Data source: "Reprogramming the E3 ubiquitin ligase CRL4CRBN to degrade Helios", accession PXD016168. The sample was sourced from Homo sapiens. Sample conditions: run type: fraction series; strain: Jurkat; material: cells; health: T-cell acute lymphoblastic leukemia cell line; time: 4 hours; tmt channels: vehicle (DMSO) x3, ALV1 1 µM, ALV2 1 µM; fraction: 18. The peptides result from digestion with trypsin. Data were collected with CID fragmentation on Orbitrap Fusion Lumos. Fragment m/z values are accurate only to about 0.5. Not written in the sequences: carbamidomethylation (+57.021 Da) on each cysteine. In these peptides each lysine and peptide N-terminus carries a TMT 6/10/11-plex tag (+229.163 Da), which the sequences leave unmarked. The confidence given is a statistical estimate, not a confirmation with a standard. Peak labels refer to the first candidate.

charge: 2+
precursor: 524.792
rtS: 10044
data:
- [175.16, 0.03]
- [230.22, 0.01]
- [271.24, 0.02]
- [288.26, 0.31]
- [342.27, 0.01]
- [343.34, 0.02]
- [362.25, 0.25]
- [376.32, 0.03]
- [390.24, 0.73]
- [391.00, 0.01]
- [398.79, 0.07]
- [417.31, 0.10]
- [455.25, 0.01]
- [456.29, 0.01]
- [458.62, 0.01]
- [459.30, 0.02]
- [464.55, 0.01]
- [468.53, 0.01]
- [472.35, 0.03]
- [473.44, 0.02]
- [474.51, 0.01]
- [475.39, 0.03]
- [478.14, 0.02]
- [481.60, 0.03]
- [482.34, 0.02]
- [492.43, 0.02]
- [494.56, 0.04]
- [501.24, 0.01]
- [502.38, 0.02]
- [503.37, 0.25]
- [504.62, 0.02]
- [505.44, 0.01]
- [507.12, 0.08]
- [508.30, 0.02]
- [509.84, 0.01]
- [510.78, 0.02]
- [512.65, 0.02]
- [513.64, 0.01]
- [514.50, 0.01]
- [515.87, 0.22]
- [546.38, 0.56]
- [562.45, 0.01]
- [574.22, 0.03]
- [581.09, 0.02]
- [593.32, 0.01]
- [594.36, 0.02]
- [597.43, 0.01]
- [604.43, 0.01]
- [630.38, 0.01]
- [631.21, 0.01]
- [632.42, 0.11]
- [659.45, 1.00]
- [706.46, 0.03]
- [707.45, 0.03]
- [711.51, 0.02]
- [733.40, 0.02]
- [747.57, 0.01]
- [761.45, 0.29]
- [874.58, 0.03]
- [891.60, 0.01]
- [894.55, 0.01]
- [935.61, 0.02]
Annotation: 175.16 = y1, 362.25 = a1, 390.24 = y3 or b1, 472.35 = y4-NH3, 475.39 = a2, 503.37 = b2, 515.87 = p-H2O 2+, 546.38 = y5, 659.45 = y6, 874.58 = b6
Peptide matches:
1. CIGVTNR	doubtful, 30%
Measured neutral mass: 1047.569 Da